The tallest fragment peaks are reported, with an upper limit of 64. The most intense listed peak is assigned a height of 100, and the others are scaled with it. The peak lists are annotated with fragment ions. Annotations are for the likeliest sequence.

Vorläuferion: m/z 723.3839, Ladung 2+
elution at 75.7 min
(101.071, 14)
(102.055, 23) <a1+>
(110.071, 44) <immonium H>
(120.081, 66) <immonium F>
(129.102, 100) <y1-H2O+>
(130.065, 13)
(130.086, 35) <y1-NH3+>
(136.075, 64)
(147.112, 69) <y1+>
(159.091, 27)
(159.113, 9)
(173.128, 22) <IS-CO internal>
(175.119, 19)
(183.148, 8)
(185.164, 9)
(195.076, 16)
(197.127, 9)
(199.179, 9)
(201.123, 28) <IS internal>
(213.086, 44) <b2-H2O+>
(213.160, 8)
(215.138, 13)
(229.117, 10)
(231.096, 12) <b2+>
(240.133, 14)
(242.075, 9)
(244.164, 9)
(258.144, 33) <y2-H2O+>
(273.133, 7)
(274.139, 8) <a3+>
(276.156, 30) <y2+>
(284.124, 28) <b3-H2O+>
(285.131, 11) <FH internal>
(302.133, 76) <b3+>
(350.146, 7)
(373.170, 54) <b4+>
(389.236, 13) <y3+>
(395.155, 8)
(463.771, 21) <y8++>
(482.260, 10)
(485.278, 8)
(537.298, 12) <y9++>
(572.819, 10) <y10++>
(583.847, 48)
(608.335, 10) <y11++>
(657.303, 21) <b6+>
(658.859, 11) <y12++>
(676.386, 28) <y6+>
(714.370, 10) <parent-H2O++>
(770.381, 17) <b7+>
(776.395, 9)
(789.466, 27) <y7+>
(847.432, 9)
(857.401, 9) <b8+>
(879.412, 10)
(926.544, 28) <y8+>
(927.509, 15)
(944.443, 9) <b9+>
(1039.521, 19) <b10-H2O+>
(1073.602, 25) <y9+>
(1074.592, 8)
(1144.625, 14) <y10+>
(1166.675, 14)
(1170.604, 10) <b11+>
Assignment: (+42.01)-STAAFHISSLLEK
Certainty: 0.99
Chemical formula: C65H104N16O21
Source protein: Cullin-associated NEDD8-dissociated protein 2 (CAND2, O75155)
Position in protein: 2-14
Order taken from the database: none

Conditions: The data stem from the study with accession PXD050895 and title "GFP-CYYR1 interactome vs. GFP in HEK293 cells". Organism of origin: Homo sapiens. Experimental condition: strain: HEK293; material: cell lysate; extract: GFP-Trap affinity pull-down. Digested with trypsin. Instrument and fragmentation method: Q Exactive HF-X, HCD.